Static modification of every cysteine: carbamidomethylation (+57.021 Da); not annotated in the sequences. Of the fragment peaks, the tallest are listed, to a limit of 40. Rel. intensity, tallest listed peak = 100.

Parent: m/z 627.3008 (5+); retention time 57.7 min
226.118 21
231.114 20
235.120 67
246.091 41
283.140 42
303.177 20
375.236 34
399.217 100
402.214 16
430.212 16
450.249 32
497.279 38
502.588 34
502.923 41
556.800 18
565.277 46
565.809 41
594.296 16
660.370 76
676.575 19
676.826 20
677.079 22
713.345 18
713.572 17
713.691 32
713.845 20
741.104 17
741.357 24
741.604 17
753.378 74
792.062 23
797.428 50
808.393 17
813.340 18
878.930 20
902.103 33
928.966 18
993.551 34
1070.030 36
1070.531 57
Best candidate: GPQFGDSAPHPWVGGHPYDHPVHGIDISR
Confidence: probable, 90%
Molecular formula: C142H198N42O40; Mass error: -2.4 ppm; Bonds covered: 10 of 28; Order not shown by the fragments: G1-Q3, G5-H10, P11-V13, G14-H16, P17-D19, P21-V22, G24-D26, I27-R29
Fragment matches:
226.118 21 internal-PQ
231.114 20 ?
235.120 67 internal-PH
246.091 41 ?
283.140 42 b3
303.177 20 ?
375.236 34 y3
399.217 100 y7 2+
402.214 16 a4
430.212 16 b4
450.249 32 ?
497.279 38 y9 2+
502.588 34 y13 3+
502.923 41 y13 3+ M+1
556.800 18 y10-H2O 2+
565.277 46 ?
565.809 41 y10 2+
594.296 16 ?
660.370 76 y6
676.575 19 ?
676.826 20 ?
677.079 22 ?
713.345 18 ?
713.572 17 ?
713.691 32 y19 3+
713.845 20 ?
741.104 17 ?
741.357 24 ?
741.604 17 ?
753.378 74 y13 2+
792.062 23 ?
797.428 50 y7
808.393 17 ?
813.340 18 ?
878.930 20 y16 2+
902.103 33 ?
928.966 18 ?
993.551 34 y9
1070.030 36 y19 2+
1070.531 57 y19 2+ M+1

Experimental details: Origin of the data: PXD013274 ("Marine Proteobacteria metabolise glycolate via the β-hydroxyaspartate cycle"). The sample was obtained from Paracoccus denitrificans PD1222. The sample: strain: PD1222; material: cells; time: mid-exponential phase; extract: SDS lysate, tryptic peptides (SP3). Digestion: trypsin. Mass spectrometer used: Q Exactive.